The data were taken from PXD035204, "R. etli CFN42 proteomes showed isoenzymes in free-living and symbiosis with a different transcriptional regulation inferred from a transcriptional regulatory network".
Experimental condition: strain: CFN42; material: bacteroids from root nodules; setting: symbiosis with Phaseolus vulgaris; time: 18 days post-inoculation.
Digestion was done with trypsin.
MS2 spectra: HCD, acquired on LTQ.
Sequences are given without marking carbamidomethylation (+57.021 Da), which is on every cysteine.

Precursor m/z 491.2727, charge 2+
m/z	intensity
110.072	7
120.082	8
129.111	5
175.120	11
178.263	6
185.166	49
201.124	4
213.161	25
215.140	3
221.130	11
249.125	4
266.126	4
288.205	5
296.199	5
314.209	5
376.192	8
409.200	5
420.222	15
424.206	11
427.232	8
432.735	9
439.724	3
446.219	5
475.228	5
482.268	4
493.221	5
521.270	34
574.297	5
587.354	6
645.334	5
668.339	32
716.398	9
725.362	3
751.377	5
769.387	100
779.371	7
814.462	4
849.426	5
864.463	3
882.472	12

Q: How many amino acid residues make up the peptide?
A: Peptide length = 9 residues.

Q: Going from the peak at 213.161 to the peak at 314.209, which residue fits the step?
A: Delta = 101.048; match: threonine (T) (residue mass 101.048).

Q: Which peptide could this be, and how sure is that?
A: VLTFTGSTR (confidence 99%)

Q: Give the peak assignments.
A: [(175.120, "y1+"), (420.222, "y4+"), (521.270, "y5+"), (668.339, "y6+"), (769.387, "y7+"), (882.472, "y8+"), (213.161, "b2+"), (314.209, "b3+"), (751.377, "y7-H2O+"), (376.192, "y7-H2O++"), (864.463, "y8-H2O+"), (432.735, "y8-H2O++"), (296.199, "b3-H2O+"), (185.166, "a2+"), (482.268, "parent-H2O++"), (215.140, "internal-LT"), (221.130, "internal-TF-CO"), (249.125, "internal-TF"), (120.082, "immonium F")]
Likely interfering peptide: MGFAVGNER (2+, m/z 490.74): y4+ 475.228, y5+ 574.297, y6+ 645.334, y8+ 849.426